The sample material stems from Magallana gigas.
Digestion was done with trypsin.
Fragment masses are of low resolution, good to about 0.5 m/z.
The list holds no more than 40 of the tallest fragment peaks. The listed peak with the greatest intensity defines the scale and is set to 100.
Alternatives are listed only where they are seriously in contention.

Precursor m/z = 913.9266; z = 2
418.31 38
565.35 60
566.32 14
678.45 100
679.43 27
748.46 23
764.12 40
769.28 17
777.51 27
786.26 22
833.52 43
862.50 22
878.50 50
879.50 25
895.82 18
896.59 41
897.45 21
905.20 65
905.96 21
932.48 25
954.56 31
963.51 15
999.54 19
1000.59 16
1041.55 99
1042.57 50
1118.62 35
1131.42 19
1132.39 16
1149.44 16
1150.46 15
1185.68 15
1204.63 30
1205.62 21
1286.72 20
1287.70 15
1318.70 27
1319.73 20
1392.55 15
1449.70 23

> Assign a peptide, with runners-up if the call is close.
M(ox)TEMNYYTVLFGVSR (confidence 85%); alternatively MTEM(ox)NYYTVLFGVSR (confidence 15%)

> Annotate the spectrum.
y4 418.31, y5 565.35, y5+i 566.32, y6 678.45, y6+i 679.43, b6-17 769.28, y7 777.51, b6 786.26, y8 878.50, y8+i 879.50, p-18(2+) 905.20, y9 1041.55, y9+i 1042.57, b9-18 1131.42, b9 1149.44, y10 1204.63, y10+i 1205.62, y11 1318.70, y11+i 1319.73, b11-17 1392.55, y12 1449.70

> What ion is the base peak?
m/z 678.45 = y6; the last 6 residues (LFGVSR), charge 1+.

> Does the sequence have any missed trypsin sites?
Missed sites: 0.

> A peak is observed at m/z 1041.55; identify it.
That peak, m/z 1041.55, is y9: the last 9 residues (YTVLFGVSR), charge 1+.